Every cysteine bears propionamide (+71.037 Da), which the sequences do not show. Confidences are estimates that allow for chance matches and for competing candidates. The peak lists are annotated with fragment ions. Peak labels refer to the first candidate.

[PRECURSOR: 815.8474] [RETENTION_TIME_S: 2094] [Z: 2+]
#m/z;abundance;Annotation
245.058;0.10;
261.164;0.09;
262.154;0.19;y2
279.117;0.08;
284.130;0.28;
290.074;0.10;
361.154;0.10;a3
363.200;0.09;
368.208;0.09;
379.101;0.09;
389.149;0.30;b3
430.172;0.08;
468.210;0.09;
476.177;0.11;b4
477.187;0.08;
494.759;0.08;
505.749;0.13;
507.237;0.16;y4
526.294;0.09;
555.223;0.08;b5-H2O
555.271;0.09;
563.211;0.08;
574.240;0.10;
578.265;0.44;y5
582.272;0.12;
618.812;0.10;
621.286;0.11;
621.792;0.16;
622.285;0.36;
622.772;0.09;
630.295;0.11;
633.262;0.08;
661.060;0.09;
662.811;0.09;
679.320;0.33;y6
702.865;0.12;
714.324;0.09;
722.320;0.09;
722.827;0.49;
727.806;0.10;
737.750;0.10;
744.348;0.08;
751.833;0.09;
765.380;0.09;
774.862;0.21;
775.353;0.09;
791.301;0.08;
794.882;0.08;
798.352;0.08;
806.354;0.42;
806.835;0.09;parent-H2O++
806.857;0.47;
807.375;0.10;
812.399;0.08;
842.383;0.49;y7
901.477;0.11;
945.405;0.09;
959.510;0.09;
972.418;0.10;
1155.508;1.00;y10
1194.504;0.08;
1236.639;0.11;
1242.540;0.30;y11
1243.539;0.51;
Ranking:
1. DCVSPSEYTAACSR (99%)
PTMs: only the fixed ones
Molecular formula: C65H103N19O26S2
Theoretical neutral mass: 1629.6763 Da
Precursor error: +2.4 ppm
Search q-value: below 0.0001
Protein match: Vacuolar protein sorting-associated protein 28 homolog (VPS28, Q9UK41)
Position in protein: 59-72
Measured neutral mass: 1629.680 Da

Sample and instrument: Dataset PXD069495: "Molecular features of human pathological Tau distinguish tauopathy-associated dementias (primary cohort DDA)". The sample was prepared from Homo sapiens. Sample conditions: material: cerebral cortex; clinical group: chronic traumatic encephalopathy; extract: sarkosyl-insoluble fraction. Proteins were proteolysed with trypsin. The experiment used timsTOF Pro as its mass spectrometer.